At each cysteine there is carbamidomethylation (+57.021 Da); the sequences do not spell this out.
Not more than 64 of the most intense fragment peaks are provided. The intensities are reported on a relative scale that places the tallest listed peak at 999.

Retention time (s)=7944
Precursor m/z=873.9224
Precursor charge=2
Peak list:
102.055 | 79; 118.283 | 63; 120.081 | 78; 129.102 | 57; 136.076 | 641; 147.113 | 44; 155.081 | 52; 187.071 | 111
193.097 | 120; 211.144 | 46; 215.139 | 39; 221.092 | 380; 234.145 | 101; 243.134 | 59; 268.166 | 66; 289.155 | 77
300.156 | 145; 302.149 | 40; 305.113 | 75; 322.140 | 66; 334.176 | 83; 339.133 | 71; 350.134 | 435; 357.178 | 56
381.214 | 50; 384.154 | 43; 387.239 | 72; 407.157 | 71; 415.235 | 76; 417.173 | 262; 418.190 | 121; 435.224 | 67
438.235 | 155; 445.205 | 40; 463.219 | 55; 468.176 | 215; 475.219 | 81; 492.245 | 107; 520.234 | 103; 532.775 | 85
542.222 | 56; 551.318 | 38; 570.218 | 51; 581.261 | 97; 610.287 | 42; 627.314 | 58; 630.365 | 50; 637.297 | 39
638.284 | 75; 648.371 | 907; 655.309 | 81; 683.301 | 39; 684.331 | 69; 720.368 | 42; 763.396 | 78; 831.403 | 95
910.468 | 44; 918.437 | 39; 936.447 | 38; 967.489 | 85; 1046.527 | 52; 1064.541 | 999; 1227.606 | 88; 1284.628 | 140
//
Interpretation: YGELGYPGFDPLGFSK
Probability correct: 99%
PTMs: none
Molecular formula: C84H115N17O24
Precursor error: +0.1 ppm
Explained intensity: 75%
Bonds covered: 14 of 15
Protein: Chlorophyll a-b binding protein, chloroplastic (D9Q98_005970, A0A9D4TWM0)
Residues: 159-174
Organism: Chlorella vulgaris
Neutral mass: 1745.830 Da
Interpreted peaks: 102.055 [Imm-E], 120.081 [Imm-F], 129.102 [y1-H2O], 136.076 [Imm-Y], 147.113 [y1], 155.081 [int PG], 187.071 [int GE], 193.097 [a2], 211.144 [int PL], 215.139 [int EL-CO], 221.092 [b2], 234.145 [y2], 243.134 [int EL], 268.166 [int PLG], 300.156 [int GEL], 302.149 [int PGF], 322.140 [a3], 334.176 [int LGY], 350.134 [b3], 357.178 [int GELG], 381.214 [y3], 415.235 [int PLGF], 435.224 [a4], 438.235 [y4], 445.205 [b4-H2O], 463.219 [b4], 532.775 [y10++], 551.318 [y5], 627.314 [int PGFDPL], 630.365 [y6-H2O], 648.371 [y6], 655.309 [a6], 683.301 [b6], 763.396 [y7], 910.468 [y8], 967.489 [y9], 1046.527 [y10-H2O], 1064.541 [y10], 1227.606 [y11], 1284.628 [y12]

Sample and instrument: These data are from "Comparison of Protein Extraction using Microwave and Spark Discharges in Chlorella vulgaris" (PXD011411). In terms of species, the sample is from Chlorella vulgaris. Recorded for this sample: material: whole cells; treatment: spark discharge; extract: pellet; time: directly processed. The proteins underwent trypsin digestion. Instrument = Q Exactive; fragmentation = HCD.